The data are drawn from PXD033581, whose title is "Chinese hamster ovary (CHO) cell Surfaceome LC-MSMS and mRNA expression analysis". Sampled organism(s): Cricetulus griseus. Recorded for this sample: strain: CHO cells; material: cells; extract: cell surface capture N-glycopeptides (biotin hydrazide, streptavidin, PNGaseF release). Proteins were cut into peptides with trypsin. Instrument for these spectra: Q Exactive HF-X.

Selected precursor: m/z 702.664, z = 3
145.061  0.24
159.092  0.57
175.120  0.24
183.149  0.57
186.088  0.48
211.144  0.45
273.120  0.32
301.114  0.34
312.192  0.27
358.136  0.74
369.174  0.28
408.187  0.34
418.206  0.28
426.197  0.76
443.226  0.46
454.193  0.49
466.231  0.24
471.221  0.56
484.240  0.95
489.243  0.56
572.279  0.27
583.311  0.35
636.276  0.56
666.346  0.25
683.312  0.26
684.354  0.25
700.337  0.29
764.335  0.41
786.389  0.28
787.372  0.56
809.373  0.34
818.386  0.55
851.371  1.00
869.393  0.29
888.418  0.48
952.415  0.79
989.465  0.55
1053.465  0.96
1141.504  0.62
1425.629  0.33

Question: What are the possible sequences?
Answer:
1) DGQGLPLTGN(deam)VTTSQM(ox)ANER | fairly confident, 90%

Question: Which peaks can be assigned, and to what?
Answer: 851.371 y7 | 1053.465 y9 | 484.240 internal-PLTGN(deam) | 952.415 y8 | 358.136 b4 | 183.149 internal-LP-CO | 471.221 b5 | 489.243 y4 | 636.276 y5 | 787.372 y7-CH4SO | 989.465 y9-CH4SO | 818.386 y15(2+) | 454.193 b5-NH3 | 186.088 internal-GQ | 888.418 y8-CH4SO | 443.226 a5 | 211.144 internal-LP | 764.335 y6 | 583.311 internal-PLTGN(deam)V | 809.373 y15-H2O(2+) | 301.114 b3 | 1425.629 y13 | 273.120 a3 | 700.337 y6-CH4SO | 786.389 y15-CH4SO(2+) | 418.206 y3 | 312.192 internal-PLT | 572.279 y5-CH4SO | 175.120 y1 | 145.061 a2

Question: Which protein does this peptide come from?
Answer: CD276 antigen (Cd276, A0A9J7FXR4), residues 206 to 225.

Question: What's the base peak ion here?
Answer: m/z 851.371, ion y7, the last 7 residues (SQMANER), charge 1+.

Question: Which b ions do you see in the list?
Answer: b3, b4 and b5.